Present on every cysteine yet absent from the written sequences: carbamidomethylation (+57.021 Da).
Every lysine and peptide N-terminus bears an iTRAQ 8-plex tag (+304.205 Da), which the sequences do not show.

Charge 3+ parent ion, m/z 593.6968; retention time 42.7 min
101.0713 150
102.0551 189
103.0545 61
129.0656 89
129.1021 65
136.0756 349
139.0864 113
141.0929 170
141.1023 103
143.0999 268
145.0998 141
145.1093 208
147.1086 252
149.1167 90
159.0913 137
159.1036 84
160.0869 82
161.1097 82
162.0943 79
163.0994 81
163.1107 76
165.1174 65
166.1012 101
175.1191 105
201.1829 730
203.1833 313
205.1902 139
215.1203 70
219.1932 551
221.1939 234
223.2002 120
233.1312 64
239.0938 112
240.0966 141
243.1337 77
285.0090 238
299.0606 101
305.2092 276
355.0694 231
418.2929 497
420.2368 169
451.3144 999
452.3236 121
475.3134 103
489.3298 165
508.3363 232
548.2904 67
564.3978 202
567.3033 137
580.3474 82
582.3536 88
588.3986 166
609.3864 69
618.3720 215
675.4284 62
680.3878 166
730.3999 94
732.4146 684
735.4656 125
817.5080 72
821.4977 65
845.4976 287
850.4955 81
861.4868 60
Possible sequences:
1. LAENILEQLK (99%)
Mods: only the fixed ones
Formula: C66[13C]14H139N19[15N]2O23
Calculated mass: 1778.0763 Da
Precursor error: -4.3 ppm
Share of listed intensity explained: 33%
Cleavages seen: 8 of 9
Precursor neutral mass: 1778.069 Da
Residues the ladder does not order: E7-Q8
Fragment matches:
101.0713 150 immonium Q
102.0551 189 immonium E
103.0545 61 unassigned
129.0656 89 unassigned
129.1021 65 unassigned
136.0756 349 unassigned
139.0864 113 unassigned
141.0929 170 unassigned
141.1023 103 unassigned
143.0999 268 unassigned
145.0998 141 unassigned
145.1093 208 unassigned
147.1086 252 unassigned
149.1167 90 unassigned
159.0913 137 unassigned
159.1036 84 unassigned
160.0869 82 unassigned
161.1097 82 unassigned
162.0943 79 unassigned
163.0994 81 unassigned
163.1107 76 unassigned
165.1174 65 unassigned
166.1012 101 unassigned
175.1191 105 unassigned
201.1829 730 unassigned
203.1833 313 unassigned
205.1902 139 unassigned
215.1203 70 unassigned
219.1932 551 unassigned
221.1939 234 unassigned
223.2002 120 unassigned
233.1312 64 unassigned
239.0938 112 unassigned
240.0966 141 unassigned
243.1337 77 unassigned
285.0090 238 unassigned
299.0606 101 unassigned
305.2092 276 whole tag
355.0694 231 unassigned
418.2929 497 b_1
420.2368 169 unassigned
451.3144 999 y_1
452.3236 121 unassigned
475.3134 103 unassigned
489.3298 165 b_2
508.3363 232 unassigned
548.2904 67 unassigned
564.3978 202 y_2
567.3033 137 unassigned
580.3474 82 unassigned
582.3536 88 unassigned
588.3986 166 unassigned
609.3864 69 unassigned
618.3720 215 b_3
675.4284 62 y_3-NH3
680.3878 166 unassigned
730.3999 94 unassigned
732.4146 684 b_4
735.4656 125 unassigned
817.5080 72 a_5
821.4977 65 y_4
845.4976 287 b_5
850.4955 81 unassigned
861.4868 60 unassigned

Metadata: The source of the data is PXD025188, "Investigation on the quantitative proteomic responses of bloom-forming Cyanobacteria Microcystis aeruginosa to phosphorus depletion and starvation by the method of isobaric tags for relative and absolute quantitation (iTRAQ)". The sample was sourced from Microcystis aeruginosa. Experimental condition: strain: FACHB-905; material: cells; medium: BG-11 with varied phosphorus; time: 7 days; mixed conditions: phosphorus 5.4 mg/L (2 replicates), 0.054 mg/L (3 replicates), 0 mg/L (3 replicates); fraction: SCX fraction 6. The peptides come from proteins digested with trypsin. Instrument: Q Exactive HF, HCD.